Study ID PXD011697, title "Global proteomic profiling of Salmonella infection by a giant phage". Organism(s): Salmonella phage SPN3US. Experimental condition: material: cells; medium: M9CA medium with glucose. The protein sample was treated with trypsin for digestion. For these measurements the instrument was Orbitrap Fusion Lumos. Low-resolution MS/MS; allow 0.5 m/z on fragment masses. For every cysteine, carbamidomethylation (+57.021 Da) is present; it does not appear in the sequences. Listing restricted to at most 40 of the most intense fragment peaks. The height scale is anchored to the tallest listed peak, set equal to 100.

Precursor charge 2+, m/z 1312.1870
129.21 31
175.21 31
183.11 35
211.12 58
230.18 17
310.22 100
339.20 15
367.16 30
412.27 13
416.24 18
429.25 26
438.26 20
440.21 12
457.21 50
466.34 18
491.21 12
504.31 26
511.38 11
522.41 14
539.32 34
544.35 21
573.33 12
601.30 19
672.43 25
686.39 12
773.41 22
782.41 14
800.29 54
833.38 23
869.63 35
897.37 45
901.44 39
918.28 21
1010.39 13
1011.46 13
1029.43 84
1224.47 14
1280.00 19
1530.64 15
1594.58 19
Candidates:
- TKPIVFSGAQPSGELTIGNYM(+15.99)GALR (firm, 99%)
Formula: C116H187N31O36S | Mass error: +4.5 ppm | Intensity explained: 46% | Bond coverage: 12 of 24 | Observed mass: 2622.359 Da | Order taken from the database: T1-K2, P3-I4, G8-A9, P11-E14, L15-T16, G18-M21, G22-L24
Annotated peaks:
129.21 31 ?
175.21 31 y1
183.11 35 ?
211.12 58 ?
230.18 17 b2
310.22 100 b3-NH3
339.20 15 ?
367.16 30 ?
412.27 13 a4
416.24 18 y4
429.25 26 ?
438.26 20 ?
440.21 12 b4
457.21 50 ?
466.34 18 ?
491.21 12 ?
504.31 26 ?
511.38 11 a5
522.41 14 b5-NH3
539.32 34 b5
544.35 21 ?
573.33 12 ?
601.30 19 ?
672.43 25 ?
686.39 12 b6
773.41 22 b7
782.41 14 ?
800.29 54 ?
833.38 23 ?
869.63 35 ?
897.37 45 y8
901.44 39 b9
918.28 21 ?
1010.39 13 y9
1011.46 13 ?
1029.43 84 b10
1224.47 14 y11
1280.00 19 ?
1530.64 15 ?
1594.58 19 y15